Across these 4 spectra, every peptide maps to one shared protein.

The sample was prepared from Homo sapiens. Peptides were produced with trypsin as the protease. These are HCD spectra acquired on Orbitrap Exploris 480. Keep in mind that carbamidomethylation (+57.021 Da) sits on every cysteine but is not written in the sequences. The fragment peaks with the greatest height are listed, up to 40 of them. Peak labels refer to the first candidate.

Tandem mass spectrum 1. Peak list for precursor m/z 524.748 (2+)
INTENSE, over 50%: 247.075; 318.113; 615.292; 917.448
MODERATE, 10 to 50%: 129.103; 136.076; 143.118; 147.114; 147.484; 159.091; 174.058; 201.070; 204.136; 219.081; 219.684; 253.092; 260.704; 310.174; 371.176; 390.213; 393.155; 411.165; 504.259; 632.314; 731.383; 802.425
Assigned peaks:
| m/z | ion |
|---|---|
| 147.114 | y1 |
| 204.136 | y2 |
| 390.213 | y3 |
| 504.259 | y4 |
| 632.314 | y5 |
| 731.383 | y6 |
| 802.425 | y7 |
| 917.448 | y8 |
| 247.075 | b2 |
| 318.113 | b3 |
| 129.103 | y1-H2O |
| 615.292 | y5-NH3 |
| 219.081 | a2 |
| 159.091 | imm(W) |
Candidate: MDAVQNWGK
Chance of being right: 99%

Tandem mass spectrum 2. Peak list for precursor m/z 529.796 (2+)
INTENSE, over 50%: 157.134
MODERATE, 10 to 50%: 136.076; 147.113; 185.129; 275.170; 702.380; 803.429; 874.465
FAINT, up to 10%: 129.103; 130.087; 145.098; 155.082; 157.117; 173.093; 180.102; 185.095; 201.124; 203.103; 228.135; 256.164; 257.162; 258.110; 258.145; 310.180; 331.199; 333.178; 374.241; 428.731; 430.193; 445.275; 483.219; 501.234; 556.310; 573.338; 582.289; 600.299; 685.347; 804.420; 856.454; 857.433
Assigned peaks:
| m/z | ion |
|---|---|
| 147.113 | y1 |
| 275.170 | y2 |
| 374.241 | y3 |
| 445.275 | y4 |
| 573.338 | y5 |
| 702.380 | y6 |
| 803.429 | y7 |
| 874.465 | y8 |
| 185.129 | b2 |
| 256.164 | b3 |
| 685.347 | b7 |
| 129.103 | y1-H2O |
| 130.087 | y1-NH3 |
| 257.162 | y2-H2O |
| 258.145 | y2-NH3 |
| 556.310 | y5-NH3 |
| 856.454 | y8-H2O |
| 857.433 | y8-NH3 |
| 428.731 | y8-H2O 2+ |
| 157.134 | a2 |
| 145.098 | internal-AT-CO |
| 155.082 | internal-AT-H2O |
| 173.093 | internal-AT |
| 228.135 | internal-VQ |
| 258.110 | internal-EQ |
| 430.193 | internal-ATEQ |
Candidate: AIATEQAVQK
Chance of being right: 99%

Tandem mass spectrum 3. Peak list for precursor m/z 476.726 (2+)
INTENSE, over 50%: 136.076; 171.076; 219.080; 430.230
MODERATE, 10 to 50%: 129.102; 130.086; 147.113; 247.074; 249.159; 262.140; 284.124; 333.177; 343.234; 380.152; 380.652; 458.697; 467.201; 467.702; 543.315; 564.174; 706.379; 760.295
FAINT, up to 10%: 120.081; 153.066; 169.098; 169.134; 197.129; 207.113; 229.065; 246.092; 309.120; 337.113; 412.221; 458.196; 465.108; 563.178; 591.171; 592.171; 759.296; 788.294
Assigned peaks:
| m/z | ion |
|---|---|
| 147.113 | y1 |
| 262.140 | y2 |
| 333.177 | y3 |
| 430.230 | y4 |
| 543.315 | y5 |
| 706.379 | y6 |
| 247.074 | b2 |
| 129.102 | y1-H2O |
| 130.086 | y1-NH3 |
| 412.221 | y4-H2O |
| 229.065 | b2-H2O |
| 219.080 | a2 |
| 169.098 | internal-PA |
| 284.124 | internal-PAD |
| 136.076 | imm(Y) |
Candidate: DMYLPADK
Chance of being right: 99%

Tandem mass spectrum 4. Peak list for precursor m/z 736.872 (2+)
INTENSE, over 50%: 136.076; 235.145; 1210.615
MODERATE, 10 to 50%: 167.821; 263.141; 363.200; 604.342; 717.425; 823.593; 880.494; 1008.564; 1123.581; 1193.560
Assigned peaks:
| m/z | ion |
|---|---|
| 363.200 | y3 |
| 604.342 | y5 |
| 717.425 | y6 |
| 880.494 | y7 |
| 1008.564 | y8 |
| 1123.581 | y9 |
| 1210.615 | y10 |
| 263.141 | b2 |
| 235.145 | a2 |
| 136.076 | imm(Y) |
Candidate: VYSDQYLQISTR
Chance of being right: 99%

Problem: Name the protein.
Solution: Sucrase-isomaltase, intestinal (SI, P14410).